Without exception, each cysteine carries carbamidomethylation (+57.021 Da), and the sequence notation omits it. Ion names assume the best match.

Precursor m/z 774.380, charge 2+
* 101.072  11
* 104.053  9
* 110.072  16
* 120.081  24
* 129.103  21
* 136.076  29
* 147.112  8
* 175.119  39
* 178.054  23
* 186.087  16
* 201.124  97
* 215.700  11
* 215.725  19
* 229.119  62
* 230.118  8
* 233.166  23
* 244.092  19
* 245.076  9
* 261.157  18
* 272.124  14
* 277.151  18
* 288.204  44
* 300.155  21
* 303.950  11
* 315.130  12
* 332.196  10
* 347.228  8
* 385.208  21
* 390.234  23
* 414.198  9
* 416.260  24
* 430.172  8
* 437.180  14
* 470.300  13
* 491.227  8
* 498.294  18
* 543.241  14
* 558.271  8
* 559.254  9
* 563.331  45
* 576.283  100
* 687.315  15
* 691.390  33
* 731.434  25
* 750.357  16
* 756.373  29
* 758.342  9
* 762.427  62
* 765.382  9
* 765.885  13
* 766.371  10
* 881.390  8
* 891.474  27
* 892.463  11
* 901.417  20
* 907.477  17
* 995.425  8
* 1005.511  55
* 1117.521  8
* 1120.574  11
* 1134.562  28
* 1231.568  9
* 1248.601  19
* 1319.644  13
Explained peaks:
175.119  y1
288.204  y2
416.260  y3
563.331  y4
691.390  y5
762.427  y6
891.474  y7
1005.511  y8
1134.562  y9
1248.601  y10
1319.644  y11
229.119  b2
300.155  b3
414.198  b4
543.241  b5
1117.521  y9-NH3
1231.568  y10-NH3
201.124  a2
186.087  AN internal
244.092  NE internal
315.130  ANE internal
101.072  imm(Q)
120.081  imm(F)
Best hit: DIANENEAQFQIR
Assignment confidence: very high
PTMs: none | Elemental formula: C65H102N20O24 | Theoretical neutral mass: 1546.7376 Da | Backbone bonds with an ion: 11 of 12 | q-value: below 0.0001 | Organism: Mus musculus | Neutral mass: 1546.745 Da

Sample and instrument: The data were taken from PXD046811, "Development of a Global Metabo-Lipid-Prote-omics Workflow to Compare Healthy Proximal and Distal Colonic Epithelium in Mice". Species sampled: Mus musculus. The peptides come from proteins digested with trypsin. Run on Q Exactive HF-X, fragmented with HCD.